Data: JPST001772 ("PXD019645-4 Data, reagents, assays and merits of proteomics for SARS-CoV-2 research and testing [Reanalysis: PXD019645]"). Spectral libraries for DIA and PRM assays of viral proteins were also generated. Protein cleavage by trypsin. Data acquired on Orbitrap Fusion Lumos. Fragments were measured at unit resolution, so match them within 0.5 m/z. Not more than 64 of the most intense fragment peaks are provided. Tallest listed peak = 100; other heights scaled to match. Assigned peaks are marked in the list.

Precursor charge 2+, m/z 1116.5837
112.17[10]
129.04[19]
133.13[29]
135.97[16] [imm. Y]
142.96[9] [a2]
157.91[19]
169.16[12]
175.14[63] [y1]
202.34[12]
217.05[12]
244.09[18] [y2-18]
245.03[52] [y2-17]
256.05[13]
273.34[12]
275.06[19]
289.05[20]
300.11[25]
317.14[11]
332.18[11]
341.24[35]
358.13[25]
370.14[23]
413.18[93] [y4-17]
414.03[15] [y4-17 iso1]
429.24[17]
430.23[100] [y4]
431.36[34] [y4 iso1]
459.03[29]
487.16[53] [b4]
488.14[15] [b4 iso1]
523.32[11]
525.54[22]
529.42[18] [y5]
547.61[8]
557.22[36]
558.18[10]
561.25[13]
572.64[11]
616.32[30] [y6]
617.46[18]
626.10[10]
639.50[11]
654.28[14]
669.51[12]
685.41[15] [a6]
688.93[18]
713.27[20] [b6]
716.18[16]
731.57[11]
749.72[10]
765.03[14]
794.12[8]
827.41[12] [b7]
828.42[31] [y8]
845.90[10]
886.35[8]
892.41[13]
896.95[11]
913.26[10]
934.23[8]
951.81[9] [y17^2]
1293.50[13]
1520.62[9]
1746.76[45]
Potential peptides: {"GLC[+57.0215]RPENIGYPFLVSVPASR": 0.90}
Mods: carbamidomethylation on C3 | Calculated mass: 2231.1521 Da | Precursor mass error: +0.3 ppm | Cleavages seen: 9 of 19 | Observed mass: 2231.153 Da | Order not shown by the fragments: G1-C3, P5-E6, I8-F12, L13-V14, P17-S19